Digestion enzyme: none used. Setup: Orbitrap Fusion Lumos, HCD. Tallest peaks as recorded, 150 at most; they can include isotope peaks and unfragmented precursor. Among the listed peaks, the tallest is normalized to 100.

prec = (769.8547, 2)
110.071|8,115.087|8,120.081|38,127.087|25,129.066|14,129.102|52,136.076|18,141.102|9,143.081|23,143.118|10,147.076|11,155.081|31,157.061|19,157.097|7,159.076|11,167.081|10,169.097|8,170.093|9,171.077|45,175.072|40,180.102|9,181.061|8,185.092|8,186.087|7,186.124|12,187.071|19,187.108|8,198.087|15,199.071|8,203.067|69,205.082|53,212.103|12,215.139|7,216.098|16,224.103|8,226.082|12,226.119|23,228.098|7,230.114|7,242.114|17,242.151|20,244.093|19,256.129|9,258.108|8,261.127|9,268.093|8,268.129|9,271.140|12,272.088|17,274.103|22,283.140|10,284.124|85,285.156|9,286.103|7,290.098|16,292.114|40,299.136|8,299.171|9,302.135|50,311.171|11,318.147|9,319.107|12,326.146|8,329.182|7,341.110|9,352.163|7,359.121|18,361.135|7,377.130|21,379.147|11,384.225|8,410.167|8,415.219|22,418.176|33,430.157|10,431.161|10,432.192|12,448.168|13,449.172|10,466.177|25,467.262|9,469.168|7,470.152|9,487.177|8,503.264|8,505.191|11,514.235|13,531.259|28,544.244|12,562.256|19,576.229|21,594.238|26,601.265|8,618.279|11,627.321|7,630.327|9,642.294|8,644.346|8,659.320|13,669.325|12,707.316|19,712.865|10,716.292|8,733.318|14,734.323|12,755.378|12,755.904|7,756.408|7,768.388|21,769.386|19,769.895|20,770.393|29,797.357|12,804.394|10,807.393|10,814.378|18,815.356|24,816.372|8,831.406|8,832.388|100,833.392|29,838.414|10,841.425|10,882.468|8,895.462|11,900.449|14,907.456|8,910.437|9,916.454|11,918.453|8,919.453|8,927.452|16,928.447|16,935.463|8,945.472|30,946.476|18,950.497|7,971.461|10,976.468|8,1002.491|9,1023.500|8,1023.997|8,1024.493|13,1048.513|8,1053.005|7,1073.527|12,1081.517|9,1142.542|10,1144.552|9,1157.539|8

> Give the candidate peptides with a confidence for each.
* DSVIM(+15.99)GNVLQSSSDA, very high

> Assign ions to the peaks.
int SV-H2O	169.097
a2	175.072
y2-H2O	187.071
int SV	187.108
int QS-H2O	198.087
b2	203.067
y2	205.082
int QS	216.098
int LQ	242.151
int IM(+15.99)	261.127
int GNV	271.140
int SSD-H2O	272.088
y3-H2O	274.103
b3-H2O	284.124
int SSD	290.098
y3	292.114
b3	302.135
int LQS-H2O	311.171
int IM(+15.99)G	318.147
int M(+15.99)GN	319.107
int LQS	329.182
y4-H2O	361.135
int SSSD	377.130
y4	379.147
int GNVL	384.225
b4	415.219
int M(+15.99)GNV	418.176
int IM(+15.99)GN	432.192
y5-H2O	448.168
y5	466.177
b5-H2O	544.244
b5	562.256
y6-H2O	576.229
y6	594.238
b6-H2O	601.265
b7-CH4SO	669.325
y7	707.316
b7-NH3	716.292
b7	733.318
b7 M+1	734.323
b8-CH4SO	768.388
b8-CH4SO M+1	769.386
a8	804.394
b8-H2O	814.378
b8-NH3	815.356
b8	832.388
b8 M+1	833.392
b9-NH3	928.447
b9	945.472
b9 M+1	946.476
b10	1073.527
b11-H2O	1142.542

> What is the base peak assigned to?
Peak at m/z 832.388, assigned b8: the first 8 residues (DSVIMGNV), charge 1+.

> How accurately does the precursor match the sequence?
Theory gives m/z 769.8538; the error is then +1.2 ppm.